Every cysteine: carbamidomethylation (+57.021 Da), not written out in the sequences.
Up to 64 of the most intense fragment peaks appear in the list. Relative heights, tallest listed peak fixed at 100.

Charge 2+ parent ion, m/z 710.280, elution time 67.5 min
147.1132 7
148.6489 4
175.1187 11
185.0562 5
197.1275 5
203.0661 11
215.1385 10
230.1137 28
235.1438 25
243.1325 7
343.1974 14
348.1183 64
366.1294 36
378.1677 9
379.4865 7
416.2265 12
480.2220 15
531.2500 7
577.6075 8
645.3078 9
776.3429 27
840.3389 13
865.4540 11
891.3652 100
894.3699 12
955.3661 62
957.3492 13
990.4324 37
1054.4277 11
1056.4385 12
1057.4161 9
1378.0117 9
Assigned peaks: 175.1187 [y1] | 480.2220 [y4] | 840.3389 [y7] | 955.3661 [y8] | 1054.4277 [y9] | 203.0661 [b2] | 366.1294 [b3] | 416.2265 [y4-CH4SO] | 531.2500 [y5-CH4SO] | 891.3652 [y8-CH4SO] | 990.4324 [y9-CH4SO] | 185.0562 [b2-H2O] | 348.1183 [b3-H2O] | 378.1677 [int(YVD)]
Candidate: DSYVDMNDSM(ox)AR, fairly high
Modifications: oxidation on M10
Chemical formula: C55H86N16O24S2
Matched intensity: 64%
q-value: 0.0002
Protein match: Aminoglycoside phosphotransferase domain-containing protein (B9G79_17525, A0A1Z3NCQ3)

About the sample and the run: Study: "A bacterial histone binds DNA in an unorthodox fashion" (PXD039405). Recorded for this sample: organism: Bdellovibrio bacteriovorus; material: cells; extract: whole cell extract; method: Q Exactive, HCD, 120 min gradient. The proteins were cleaved with trypsin. For these spectra the fragmentation method was HCD.